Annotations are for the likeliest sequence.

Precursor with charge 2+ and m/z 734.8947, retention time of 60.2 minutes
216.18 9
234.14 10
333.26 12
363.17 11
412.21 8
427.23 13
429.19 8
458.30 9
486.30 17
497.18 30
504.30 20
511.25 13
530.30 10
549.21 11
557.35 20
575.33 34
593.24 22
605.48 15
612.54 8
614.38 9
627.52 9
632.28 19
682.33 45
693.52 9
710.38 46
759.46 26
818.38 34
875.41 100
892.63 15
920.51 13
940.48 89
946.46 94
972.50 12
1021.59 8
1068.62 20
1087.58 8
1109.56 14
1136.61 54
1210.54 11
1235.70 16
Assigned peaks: 234.14 y(2) | 333.26 y(3) | 549.21 y(5) | 759.46 y(7) | 972.50 y(9) | 1087.58 y(10) | 497.18 b(4) | 710.38 b(6) | 920.51 b(8) | 1021.59 b(9) | 511.25 b(9)++ | 1136.61 b(10) | 1235.70 b(11) | 216.18 y(2)-H2O | 593.24 b(5)-H2O
Match: RPQDNVPLTDVSK
How sure: firm, 99%
Other candidates: none
Elemental formula: C62H105N19O22
Mass error: +4.6 ppm
Intensity explained: 31%
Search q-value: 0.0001
Precursor neutral mass: 1467.775 Da
Order not shown by the fragments: R1-Q3, N5-V6, P7-L8, S12-K13

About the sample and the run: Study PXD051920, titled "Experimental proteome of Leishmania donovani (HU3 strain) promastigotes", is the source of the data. The sample was taken from Leishmania donovani. Conditions of this sample: strain: HU3; material: promastigote cells; time: mid-logarithmic growth phase; medium: RPMI with 10% fetal bovine serum and hemin. Digestion of the proteins employed trypsin. MS instrument: LTQ Orbitrap Velos. The fragment scans are low resolution (about ±0.5 m/z).